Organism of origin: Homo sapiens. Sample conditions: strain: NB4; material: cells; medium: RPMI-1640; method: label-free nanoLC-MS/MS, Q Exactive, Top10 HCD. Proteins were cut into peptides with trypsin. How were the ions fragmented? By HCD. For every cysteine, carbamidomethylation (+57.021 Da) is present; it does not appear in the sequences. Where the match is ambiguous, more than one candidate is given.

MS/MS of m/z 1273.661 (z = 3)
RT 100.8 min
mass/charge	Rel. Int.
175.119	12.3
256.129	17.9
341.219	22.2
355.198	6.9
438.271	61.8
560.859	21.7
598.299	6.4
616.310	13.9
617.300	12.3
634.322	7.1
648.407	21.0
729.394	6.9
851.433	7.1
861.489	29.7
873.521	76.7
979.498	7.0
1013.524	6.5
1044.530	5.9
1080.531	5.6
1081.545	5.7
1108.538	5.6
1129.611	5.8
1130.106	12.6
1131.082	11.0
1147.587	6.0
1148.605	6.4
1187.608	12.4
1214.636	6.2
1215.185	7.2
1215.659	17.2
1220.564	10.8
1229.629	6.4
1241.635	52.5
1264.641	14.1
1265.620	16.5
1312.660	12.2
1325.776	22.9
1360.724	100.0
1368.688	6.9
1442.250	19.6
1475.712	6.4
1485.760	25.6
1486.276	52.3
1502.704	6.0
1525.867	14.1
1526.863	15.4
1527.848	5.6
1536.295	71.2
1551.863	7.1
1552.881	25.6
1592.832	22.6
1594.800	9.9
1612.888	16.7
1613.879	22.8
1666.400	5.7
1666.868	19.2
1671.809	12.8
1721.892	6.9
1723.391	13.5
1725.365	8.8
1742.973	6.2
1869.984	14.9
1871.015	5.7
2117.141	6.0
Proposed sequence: TATVNFITSYPGSSYIFVQESPTPQIKPEYLALR as its M+1 isotope, probability 90%
Modifications: none; Formula: C177H269N41O53; Theoretical neutral mass: 3816.9614 Da; Neutral mass: 3817.961 Da (M+1 peak)
Identified fragments: 175.12: y1, 861.49: y7, 1525.87: y13, 1612.89: y14, 1869.98: y16, 1360.72: y24^2+, 1442.25: y25^2+, 1485.76: y26^2+, 1536.30: y27^2+, 1592.83: y28^2+, 1723.39: y30^2+, 634.32: b6, 256.13: b3-H2O, 355.20: b4-H2O, 616.31: b6-H2O, 617.30: b6-NH3, 729.39: b7-H2O, 1080.53: b10-H2O, 1721.89: b31-NH3^2+, 1526.86: y13 13C, 1613.88: y14 13C